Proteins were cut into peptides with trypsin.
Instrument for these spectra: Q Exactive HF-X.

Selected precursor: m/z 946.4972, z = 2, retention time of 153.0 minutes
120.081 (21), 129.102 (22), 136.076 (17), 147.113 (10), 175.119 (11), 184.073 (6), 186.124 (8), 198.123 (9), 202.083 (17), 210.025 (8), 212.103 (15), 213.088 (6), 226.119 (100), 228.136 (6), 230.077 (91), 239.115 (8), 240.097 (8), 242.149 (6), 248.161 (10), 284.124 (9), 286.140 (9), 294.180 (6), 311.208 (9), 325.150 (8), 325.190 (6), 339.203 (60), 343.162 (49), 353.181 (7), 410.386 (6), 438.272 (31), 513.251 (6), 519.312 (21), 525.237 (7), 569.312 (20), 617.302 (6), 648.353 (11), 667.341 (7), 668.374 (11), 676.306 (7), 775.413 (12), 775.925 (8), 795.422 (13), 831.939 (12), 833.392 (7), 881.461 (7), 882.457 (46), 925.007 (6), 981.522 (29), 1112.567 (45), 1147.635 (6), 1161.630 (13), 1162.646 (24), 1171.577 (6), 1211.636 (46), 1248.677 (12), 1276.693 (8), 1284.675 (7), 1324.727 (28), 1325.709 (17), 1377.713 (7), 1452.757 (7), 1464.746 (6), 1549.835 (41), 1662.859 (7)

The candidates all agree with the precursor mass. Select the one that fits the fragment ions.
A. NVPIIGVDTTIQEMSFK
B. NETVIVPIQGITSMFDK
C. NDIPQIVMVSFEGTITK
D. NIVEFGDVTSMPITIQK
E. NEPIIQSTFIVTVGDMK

NDIPQIVMVSFEGTITK, choice C. The matched b and y ions number 2 for A, 1 for B, 15 for C, 2 for D and 1 for E.

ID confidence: very strong
Labelled peaks: y1 = 147.11, y2 = 248.16, y5 = 519.31, y6 = 648.35, y7 = 795.42, y8 = 882.46, y9 = 981.52, y10 = 1112.57, y11 = 1211.64, y12 = 1324.73, y13 = 1452.76, y14 = 1549.84, y14 2+ = 775.41, b2 = 230.08, b3 = 343.16, y1-H2O = 129.10, b3-H2O = 325.15, a2 = 202.08, internal PQ-CO = 198.12, internal PQ = 226.12, internal QI = 242.15, internal IPQ = 339.20, internal PQIV = 438.27, internal PQIVM = 569.31, Imm-F = 120.08